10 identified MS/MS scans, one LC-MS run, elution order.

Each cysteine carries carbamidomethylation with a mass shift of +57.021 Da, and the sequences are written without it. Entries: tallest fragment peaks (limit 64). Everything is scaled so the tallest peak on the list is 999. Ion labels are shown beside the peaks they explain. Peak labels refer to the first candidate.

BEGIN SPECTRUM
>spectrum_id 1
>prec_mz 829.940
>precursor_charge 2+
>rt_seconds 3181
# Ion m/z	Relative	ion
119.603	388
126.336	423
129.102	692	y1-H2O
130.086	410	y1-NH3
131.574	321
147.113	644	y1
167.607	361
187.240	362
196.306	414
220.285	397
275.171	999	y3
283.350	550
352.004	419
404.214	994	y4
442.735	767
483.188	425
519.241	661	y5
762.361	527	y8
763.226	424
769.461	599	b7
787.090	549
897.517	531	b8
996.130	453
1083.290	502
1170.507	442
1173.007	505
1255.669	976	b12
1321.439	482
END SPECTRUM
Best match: ARVESLIQSGVDEGAK [fairly high]
Chemical formula: C69H119N21O26

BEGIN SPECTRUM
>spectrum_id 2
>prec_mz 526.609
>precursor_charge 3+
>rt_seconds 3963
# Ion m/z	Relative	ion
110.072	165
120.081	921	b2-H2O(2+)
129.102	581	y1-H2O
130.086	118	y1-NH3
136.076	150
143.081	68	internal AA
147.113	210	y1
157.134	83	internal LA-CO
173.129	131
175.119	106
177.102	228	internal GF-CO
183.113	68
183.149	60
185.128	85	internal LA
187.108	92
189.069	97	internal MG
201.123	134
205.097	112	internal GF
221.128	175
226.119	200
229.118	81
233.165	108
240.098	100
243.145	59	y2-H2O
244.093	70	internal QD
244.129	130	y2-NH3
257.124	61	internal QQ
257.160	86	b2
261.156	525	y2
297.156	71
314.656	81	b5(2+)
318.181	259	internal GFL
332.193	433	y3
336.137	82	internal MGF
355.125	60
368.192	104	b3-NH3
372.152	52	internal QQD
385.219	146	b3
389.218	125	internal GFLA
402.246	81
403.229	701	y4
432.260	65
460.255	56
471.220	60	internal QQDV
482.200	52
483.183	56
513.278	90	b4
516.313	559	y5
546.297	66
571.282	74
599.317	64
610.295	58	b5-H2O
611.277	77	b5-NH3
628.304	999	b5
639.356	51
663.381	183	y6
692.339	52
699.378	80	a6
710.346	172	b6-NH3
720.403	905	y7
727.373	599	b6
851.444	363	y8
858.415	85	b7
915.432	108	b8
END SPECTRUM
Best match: KQQQDVMGFLAANK [high]
Chemical formula: C68H112N20O21S

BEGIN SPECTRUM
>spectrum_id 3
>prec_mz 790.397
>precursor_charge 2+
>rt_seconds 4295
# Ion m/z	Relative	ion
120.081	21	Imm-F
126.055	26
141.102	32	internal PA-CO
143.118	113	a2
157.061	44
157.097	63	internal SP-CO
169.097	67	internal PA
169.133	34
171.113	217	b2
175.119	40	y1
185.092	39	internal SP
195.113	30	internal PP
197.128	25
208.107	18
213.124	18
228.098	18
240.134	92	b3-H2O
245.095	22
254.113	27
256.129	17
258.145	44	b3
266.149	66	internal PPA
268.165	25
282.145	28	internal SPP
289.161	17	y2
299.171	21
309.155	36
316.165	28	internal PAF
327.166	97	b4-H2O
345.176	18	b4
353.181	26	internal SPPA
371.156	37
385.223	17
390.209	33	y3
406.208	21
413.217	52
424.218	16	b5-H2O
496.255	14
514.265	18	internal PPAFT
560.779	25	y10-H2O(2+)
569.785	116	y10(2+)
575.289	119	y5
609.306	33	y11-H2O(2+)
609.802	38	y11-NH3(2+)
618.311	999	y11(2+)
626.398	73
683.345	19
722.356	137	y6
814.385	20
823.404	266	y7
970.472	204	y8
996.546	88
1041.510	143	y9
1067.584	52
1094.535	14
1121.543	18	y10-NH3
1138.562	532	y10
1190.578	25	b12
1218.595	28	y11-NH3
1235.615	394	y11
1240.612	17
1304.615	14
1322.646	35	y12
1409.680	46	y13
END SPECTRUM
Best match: VASSPPAFTFGQTNR [high]
Chemical formula: C70H106N20O22
Likely also present: RVVISAPSADAPM[Oxidation]FVMGVNHEK, charge 3, m/z 791.07; its peaks: y3 413.22, b6 626.40, y6 683.35, y7 814.39, b10 996.55, b11 1067.58, y11 1304.62

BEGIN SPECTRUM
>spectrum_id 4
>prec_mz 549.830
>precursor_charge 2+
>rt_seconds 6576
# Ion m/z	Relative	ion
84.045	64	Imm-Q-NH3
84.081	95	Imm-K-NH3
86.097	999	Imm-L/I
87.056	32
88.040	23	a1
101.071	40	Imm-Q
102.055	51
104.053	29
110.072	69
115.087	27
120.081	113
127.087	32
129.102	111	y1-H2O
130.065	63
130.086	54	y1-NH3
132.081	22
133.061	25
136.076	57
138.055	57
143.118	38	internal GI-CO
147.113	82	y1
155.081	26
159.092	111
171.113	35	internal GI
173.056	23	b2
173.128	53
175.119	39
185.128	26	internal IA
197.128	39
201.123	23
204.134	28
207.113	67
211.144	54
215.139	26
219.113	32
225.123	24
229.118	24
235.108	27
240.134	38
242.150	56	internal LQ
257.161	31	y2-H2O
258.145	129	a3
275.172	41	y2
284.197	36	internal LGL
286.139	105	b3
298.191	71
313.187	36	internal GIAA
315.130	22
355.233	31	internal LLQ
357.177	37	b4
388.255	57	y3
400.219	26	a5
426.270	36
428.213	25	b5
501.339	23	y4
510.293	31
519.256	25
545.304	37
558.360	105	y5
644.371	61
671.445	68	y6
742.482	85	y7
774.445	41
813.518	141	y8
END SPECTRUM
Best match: DGIAALGLLQK [high]
Chemical formula: C49H87N13O15

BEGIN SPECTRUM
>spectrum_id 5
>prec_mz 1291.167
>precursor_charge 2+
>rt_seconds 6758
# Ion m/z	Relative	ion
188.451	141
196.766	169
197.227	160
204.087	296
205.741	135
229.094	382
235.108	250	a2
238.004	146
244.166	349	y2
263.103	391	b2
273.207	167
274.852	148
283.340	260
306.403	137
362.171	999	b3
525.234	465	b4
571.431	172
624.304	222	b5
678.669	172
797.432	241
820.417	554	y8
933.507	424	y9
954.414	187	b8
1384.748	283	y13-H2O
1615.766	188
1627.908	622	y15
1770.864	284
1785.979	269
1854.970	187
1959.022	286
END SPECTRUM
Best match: DFVYVSQDPKDQLLLGPTYGTPK [fairly high]
Chemical formula: C119H181N27O37

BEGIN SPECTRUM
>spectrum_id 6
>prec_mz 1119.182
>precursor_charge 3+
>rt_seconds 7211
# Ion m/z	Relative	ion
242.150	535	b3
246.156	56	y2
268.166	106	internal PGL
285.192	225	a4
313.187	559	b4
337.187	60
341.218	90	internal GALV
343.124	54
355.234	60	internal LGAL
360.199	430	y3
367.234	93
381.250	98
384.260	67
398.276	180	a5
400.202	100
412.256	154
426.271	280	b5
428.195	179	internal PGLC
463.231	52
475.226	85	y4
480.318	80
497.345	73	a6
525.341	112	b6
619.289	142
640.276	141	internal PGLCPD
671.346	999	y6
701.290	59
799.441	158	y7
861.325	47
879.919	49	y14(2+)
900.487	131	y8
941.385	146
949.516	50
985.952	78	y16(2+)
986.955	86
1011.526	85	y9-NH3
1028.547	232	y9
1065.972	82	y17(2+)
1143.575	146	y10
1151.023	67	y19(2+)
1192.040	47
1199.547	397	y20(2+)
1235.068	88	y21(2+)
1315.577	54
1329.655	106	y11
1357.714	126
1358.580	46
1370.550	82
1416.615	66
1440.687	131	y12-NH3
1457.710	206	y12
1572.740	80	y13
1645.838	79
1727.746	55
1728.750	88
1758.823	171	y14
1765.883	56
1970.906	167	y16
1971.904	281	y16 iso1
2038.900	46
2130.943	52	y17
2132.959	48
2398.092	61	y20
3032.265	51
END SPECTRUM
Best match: ALGALVDSCAPGLCPDWDQWDQTKPVDNAR [high]
Chemical formula: C144H219N41O48S2

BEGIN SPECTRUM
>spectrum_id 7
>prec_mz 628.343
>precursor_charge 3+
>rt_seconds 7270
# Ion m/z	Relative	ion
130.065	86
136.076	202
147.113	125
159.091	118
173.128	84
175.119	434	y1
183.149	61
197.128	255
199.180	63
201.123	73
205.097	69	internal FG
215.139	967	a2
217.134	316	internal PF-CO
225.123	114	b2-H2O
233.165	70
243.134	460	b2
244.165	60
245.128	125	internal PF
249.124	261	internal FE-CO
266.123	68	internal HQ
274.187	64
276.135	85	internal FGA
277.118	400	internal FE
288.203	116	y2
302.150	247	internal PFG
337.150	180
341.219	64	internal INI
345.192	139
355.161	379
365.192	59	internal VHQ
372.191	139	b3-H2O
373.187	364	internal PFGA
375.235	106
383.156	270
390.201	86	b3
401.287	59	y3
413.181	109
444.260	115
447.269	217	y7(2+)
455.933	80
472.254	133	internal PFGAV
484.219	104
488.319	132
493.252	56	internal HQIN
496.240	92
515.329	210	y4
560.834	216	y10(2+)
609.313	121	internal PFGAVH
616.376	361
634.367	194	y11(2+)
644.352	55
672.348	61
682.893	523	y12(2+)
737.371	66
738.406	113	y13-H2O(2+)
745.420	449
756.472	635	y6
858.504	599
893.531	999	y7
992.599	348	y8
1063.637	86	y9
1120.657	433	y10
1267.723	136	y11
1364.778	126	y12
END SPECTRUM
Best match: ELFEPFGAVHQINILR [high]
Chemical formula: C88H135N23O23

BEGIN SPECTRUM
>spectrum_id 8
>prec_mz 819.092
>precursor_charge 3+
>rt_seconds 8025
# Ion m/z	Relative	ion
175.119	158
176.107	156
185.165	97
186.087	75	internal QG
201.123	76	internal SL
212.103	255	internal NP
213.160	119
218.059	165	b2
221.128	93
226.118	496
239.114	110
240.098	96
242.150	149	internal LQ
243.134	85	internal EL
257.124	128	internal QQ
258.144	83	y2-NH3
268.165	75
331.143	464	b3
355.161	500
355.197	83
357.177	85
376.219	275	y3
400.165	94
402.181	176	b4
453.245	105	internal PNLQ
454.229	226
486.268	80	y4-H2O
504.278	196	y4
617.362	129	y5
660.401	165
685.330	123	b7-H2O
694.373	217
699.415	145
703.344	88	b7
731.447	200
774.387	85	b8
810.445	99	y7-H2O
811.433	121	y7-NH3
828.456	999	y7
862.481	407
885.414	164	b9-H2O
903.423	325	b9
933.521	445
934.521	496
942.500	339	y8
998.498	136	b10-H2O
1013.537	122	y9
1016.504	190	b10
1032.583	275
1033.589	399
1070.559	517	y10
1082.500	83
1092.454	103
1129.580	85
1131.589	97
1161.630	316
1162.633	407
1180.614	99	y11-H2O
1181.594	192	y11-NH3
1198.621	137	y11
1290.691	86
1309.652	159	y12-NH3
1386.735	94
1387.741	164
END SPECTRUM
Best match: CGLASLTAELLQQGANPNLQTQK [high]
Chemical formula: C103H175N31O36S
Likely also present: FTPQEVAMATVTALR, charge 2, m/z 817.93; its peaks: y1 175.12, y6 660.40, y8 862.48, y9 933.52, y10 1032.58, y11 1161.63, y13 1386.74

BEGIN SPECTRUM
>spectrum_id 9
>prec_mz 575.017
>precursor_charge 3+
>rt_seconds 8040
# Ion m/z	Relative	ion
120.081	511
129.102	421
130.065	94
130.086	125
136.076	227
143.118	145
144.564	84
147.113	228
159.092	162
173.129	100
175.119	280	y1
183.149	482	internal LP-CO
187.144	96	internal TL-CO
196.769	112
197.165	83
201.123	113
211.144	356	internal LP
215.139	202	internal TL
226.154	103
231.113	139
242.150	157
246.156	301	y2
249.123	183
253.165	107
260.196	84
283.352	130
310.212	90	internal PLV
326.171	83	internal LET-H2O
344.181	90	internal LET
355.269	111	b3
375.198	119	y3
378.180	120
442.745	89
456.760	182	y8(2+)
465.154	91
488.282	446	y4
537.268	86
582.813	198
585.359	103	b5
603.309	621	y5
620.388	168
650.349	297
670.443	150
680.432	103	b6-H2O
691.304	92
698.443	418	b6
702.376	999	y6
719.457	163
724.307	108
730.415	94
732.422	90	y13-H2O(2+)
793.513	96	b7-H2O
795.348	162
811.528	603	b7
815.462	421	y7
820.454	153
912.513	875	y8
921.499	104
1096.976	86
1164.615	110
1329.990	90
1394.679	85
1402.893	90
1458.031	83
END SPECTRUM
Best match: KLLETLLPLVDLEAR [high]
Chemical formula: C79H139N19O23

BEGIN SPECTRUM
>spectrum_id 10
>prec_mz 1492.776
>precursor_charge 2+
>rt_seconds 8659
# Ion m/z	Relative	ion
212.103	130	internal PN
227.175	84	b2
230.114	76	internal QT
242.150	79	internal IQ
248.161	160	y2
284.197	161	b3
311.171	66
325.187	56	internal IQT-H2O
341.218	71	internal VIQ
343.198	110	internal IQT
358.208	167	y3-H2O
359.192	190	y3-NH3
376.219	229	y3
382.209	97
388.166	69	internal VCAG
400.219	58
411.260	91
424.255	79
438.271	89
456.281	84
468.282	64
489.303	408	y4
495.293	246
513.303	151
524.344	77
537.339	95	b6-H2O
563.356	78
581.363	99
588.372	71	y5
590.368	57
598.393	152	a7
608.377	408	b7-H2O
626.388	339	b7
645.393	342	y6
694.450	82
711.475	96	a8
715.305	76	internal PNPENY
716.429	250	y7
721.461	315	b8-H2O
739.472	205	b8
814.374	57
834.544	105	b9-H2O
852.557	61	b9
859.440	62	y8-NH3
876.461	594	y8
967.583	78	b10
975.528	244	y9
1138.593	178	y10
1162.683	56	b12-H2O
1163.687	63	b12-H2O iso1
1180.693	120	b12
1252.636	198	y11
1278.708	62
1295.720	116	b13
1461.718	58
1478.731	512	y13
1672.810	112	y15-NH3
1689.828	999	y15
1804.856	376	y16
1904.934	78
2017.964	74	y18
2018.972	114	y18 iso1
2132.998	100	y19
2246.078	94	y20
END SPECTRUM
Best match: LLGLGTALLDNVDPNPENYVCAGVIQTK [high]
Chemical formula: C131H214N34O43S

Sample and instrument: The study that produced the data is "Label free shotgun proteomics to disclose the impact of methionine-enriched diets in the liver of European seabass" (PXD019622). The sample derives from Dicentrarchus labrax. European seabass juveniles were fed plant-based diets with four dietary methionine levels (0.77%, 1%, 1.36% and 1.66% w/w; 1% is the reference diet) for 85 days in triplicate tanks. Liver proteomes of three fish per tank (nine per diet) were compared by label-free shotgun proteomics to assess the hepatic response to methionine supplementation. Recorded for this sample: material: liver; time: 85 days of feeding. Enzyme: trypsin. Instrument = Q Exactive.